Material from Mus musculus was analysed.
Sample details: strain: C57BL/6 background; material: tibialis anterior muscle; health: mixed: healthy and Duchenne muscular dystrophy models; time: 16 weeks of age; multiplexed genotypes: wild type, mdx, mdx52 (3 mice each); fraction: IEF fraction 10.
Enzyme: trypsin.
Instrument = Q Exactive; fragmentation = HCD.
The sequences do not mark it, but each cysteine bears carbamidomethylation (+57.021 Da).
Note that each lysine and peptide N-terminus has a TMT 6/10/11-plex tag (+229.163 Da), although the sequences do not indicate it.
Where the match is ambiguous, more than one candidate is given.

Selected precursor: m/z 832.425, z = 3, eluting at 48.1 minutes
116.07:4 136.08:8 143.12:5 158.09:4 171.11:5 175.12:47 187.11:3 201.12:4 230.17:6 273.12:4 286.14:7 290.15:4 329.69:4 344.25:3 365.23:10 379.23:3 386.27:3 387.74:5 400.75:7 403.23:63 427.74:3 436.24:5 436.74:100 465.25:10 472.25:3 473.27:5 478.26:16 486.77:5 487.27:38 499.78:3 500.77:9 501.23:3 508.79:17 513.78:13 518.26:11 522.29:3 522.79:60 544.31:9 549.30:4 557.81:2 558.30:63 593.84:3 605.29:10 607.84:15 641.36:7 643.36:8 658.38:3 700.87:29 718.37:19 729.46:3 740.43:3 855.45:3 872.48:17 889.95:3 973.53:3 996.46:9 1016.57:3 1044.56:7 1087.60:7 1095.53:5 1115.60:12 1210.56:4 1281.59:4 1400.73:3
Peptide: RGTGGVDTAAVADVYDISN[+0.9840]IDR
Confidence: almost certain
Formula: C102[13C]4H172N29[15N]O39
Calculated monoisotopic mass: 2494.2503 Da
Backbone bonds with an ion: 17 of 21
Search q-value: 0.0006
Source protein: Creatine kinase S-type, mitochondrial (Ckmt2, Q6P8J7)
Position in protein: 354-375
Taxon: Mus musculus
Neutral mass: 2494.253 Da
Order not fixed by the main ion series: G2-G5, Y15-D16
Interpreted peaks: 436.74 [b7++], 558.30 [b10++], 403.23 [y3], 522.79 [b9++], 175.12 [y1], 487.27 [b8++], 700.87 [b13++], 718.37 [y6], 872.48 [b7], 478.26 [b8-H2O++], 607.84 [b11++], 513.78 [b9-H2O++], 1115.60 [b10], 518.26 [y4], 605.29 [y5], 996.46 [y8], 136.08 [imm Y], 643.36 [b12++], 641.36 [b5-NH3], 286.14 [internal-VAD], 1087.60 [a10], 1044.56 [b9], 230.17 [cleaved tag], 143.12 [internal-AV-CO], 171.11 [internal-AV], 1095.53 [y9], 1281.59 [y11], 158.09 [y1-NH3], 201.12 [internal-IS], 290.15 [y2], 273.12 [y2-NH3], 1210.56 [y10], 549.30 [b10-H2O++], 329.69 [b5++], 1016.57 [a9], 427.74 [b7-H2O++], 386.27 [b1], 379.23 [b6++], 973.53 [b8], 501.23 [y4-NH3], 855.45 [b7-NH3], 658.38 [b5], 1400.73 [b13], 740.43 [b6-NH3]